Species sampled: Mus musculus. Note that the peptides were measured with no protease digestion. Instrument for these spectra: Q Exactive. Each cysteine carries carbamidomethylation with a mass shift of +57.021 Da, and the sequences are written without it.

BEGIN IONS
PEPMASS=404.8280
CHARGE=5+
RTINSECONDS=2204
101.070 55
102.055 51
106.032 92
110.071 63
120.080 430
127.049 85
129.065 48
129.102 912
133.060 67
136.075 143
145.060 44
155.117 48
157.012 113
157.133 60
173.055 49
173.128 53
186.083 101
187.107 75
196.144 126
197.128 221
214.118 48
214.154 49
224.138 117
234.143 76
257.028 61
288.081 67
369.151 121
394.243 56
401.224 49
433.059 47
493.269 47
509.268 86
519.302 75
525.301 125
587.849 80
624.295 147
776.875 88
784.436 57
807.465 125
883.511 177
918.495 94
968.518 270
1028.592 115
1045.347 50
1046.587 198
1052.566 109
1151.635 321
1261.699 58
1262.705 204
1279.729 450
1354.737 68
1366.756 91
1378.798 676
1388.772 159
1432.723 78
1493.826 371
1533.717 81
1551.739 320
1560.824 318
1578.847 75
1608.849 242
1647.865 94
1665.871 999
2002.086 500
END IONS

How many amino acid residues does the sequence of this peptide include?
Residues: 17.

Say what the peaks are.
[(101.070, "a(1)"), (102.055, "imm. E"), (136.075, "imm. Y"), (145.060, "internal-GD-CO"), (173.055, "internal-GD"), (214.154, "a(2)"), (224.138, "b(2)-H2O"), (234.143, "y(2)"), (288.081, "internal-GDD"), (394.243, "b(4)-H2O"), (401.224, "prec-H2O^5"), (509.268, "b(5)-H2O"), (525.301, "y(4)"), (624.295, "b(6)-H2O"), (1052.566, "y(8)"), (1151.635, "y(9)"), (1262.705, "y(10)-NH3"), (1279.729, "y(10)"), (1366.756, "b(12)"), (1378.798, "y(11)"), (1493.826, "y(12)"), (1608.849, "y(13)"), (1647.865, "y(14)-H2O"), (1665.871, "y(14)")]

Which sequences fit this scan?
1) QLIGDDVKVERIEYKKS: 99%

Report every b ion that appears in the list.
b12.